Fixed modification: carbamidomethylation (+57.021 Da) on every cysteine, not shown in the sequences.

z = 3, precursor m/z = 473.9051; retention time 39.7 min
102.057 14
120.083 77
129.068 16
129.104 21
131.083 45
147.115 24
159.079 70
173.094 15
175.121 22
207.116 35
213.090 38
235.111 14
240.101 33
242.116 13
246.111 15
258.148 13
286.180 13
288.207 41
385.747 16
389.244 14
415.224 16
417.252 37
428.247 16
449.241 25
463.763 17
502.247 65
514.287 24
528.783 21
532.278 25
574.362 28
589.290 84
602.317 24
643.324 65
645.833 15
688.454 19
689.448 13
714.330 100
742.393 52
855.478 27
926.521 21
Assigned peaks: 102.057 (a1) | 120.083 (Imm-F) | 175.121 (y1) | 207.116 (int SF-CO) | 213.090 (int PD) | 235.111 (int SF) | 288.207 (y2) | 417.252 (y3) | 502.247 (b4-H2O) | 528.783 (y9^2) | 532.278 (y4) | 602.317 (y10^2) | 645.833 (y11^2) | 714.330 (b6-H2O)
Candidate: ESFRPDVGDEIR (0.99)
Precursor error: +10.2 ppm; Bonds covered: 7 of 11; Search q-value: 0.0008; Residues whose order the peaks leave open: R4-G8
Likely co-fragmented peptide: TGSFTALVGHTGSGK (3+), giving 147.115 (y1) | 159.079 (b2) | 246.111 (b3) | 449.241 (y5) | 643.324 (y7) | 742.393 (y8) | 855.478 (y9) | 926.521 (y10)

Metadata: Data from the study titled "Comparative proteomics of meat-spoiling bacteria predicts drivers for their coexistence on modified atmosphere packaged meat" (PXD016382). The sample: material: bacterial cells; medium: meat simulation medium; time: exponential growth phase. Peptides were generated by digestion with trypsin. Peptides were fragmented with HCD and the spectra were recorded on Q Exactive HF-X.